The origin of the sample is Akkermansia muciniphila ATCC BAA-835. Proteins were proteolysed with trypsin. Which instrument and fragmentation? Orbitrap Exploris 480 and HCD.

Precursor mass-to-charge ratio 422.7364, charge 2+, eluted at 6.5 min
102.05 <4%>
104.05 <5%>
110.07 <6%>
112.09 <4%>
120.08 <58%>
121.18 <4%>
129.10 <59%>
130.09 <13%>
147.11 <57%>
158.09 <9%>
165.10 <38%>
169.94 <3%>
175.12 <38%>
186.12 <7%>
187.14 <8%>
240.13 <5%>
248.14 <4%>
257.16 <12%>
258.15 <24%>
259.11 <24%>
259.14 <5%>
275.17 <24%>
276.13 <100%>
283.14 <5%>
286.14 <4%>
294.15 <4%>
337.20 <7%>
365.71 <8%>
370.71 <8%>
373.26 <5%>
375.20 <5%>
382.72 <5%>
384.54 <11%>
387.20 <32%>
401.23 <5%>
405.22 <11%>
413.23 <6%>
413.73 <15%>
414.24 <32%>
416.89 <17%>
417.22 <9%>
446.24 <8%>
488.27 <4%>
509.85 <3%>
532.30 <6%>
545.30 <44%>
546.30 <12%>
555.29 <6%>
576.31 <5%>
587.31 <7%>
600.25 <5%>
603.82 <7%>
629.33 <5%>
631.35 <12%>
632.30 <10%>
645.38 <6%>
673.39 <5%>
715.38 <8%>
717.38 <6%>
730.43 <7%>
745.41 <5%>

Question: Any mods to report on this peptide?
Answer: No, nothing to report.

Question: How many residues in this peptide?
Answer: It has 8 residues.

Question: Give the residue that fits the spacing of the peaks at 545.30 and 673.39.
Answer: The peaks are 128.09 apart, matching lysine (K) with residue mass 128.09.

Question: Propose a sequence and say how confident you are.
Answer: NGKGDVVR
Confidence: 99%
Alternative assignments: none found

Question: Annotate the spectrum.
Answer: y5 at 545.30, y1 at 175.12, parent-H2O²⁺ at 413.73, y2-NH3 at 257.16, y1-NH3 at 158.09, y7²⁺ at 365.71, y6²⁺ at 337.20, y7 at 730.43, y6 at 673.39, b3-NH3 at 283.14, y3 at 373.26, R-NH3 immonium at 112.09, y4 at 488.27

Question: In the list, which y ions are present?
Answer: y1, y3, y4, y5, y6 and y7.